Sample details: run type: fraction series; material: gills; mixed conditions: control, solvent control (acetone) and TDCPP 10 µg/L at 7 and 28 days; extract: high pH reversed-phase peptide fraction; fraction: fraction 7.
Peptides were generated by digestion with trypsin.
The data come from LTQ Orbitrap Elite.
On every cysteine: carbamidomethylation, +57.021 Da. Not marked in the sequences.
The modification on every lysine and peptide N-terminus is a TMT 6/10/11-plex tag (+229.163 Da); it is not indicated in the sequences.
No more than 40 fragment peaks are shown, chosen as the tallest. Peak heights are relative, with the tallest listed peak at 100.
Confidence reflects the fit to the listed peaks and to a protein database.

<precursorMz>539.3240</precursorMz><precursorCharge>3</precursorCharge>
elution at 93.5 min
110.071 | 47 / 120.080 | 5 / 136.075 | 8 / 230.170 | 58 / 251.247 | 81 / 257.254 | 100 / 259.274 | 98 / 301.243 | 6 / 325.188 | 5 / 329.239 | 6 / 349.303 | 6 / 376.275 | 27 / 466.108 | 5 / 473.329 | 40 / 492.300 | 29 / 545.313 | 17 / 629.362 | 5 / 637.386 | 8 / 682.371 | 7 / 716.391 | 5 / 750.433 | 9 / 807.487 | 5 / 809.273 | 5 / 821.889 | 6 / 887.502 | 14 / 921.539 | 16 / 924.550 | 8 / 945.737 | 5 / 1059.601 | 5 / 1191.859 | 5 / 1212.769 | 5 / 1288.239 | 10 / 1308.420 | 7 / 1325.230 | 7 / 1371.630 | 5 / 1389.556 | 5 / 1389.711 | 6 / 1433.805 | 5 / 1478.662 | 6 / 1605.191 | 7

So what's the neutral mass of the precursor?
1614.950 Da, where the mass equals 3 times (m/z − 1.00728).

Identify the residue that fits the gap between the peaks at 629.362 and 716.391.
The gap is 87.029, which matches serine (S), residue mass 87.032.

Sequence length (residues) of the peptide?
Peptide length = 10 residues.

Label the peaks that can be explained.
y1 +K = 376.275 | y2 +P = 473.329 | b1 +V = 329.239 | b2 +Y = 492.300 | b3 +H = 629.362 | b4 +S = 716.391 | a1 = 301.243 | NLP internal = 325.188 | H immonium = 110.071 | Y immonium = 136.075 | cleaved tag = 230.170

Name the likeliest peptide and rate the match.
VYHSLSNLPK
Reliability: 0.99
Next best: none

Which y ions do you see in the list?
y1 and y2.

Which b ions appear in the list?
b1, b2, b3 and b4.